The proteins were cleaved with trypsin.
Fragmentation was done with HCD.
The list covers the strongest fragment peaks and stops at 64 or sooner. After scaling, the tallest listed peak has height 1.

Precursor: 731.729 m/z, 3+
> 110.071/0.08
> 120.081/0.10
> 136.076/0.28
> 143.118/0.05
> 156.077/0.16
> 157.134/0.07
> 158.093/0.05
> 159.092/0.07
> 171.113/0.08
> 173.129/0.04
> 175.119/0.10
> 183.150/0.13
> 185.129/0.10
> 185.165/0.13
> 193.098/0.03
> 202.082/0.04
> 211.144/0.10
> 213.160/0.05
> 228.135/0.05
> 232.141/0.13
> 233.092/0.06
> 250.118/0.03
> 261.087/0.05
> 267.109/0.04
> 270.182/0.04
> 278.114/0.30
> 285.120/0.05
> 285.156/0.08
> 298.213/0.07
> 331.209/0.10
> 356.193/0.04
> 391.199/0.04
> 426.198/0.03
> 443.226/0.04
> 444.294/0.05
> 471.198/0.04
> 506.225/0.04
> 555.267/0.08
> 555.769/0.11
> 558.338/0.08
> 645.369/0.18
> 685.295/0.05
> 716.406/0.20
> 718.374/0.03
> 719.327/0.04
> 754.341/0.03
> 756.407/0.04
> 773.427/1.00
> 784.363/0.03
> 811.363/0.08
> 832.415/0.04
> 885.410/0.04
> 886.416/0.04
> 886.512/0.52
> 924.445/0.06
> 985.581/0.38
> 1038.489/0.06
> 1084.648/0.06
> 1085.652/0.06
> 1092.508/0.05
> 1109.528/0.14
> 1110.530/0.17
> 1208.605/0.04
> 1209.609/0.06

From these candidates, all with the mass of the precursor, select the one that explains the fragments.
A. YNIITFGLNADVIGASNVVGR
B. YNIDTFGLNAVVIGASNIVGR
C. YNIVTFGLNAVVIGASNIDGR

The answer is B.

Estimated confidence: secure
Assignments: 120.081 [imm. F], 136.076 [imm. Y], 143.118 [int. GL-CO], 158.093 [y1-NH3], 171.113 [int. GL], 175.119 [y1], 185.165 [int. VI-CO], 202.082 [int. SN], 213.160 [int. VI], 228.135 [int. NI], 232.141 [y2], 250.118 [a2], 261.087 [b2-NH3], 270.182 [int. AVV], 278.114 [b2], 285.156 [int. GLN], 331.209 [y3], 356.193 [int. GLNA], 391.199 [b3], 444.294 [y4], 506.225 [b4], 558.338 [y5], 645.369 [y6], 716.406 [y7], 754.341 [b6], 756.407 [y8-NH3], 773.427 [y8], 811.363 [b7], 886.512 [y9], 924.445 [b8], 985.581 [y10], 1038.489 [b9], 1084.648 [y11], 1085.652 [y11 isotope], 1092.508 [b10-NH3], 1109.528 [b10], 1110.530 [b10 isotope], 1208.605 [b11], 1209.609 [b11 isotope]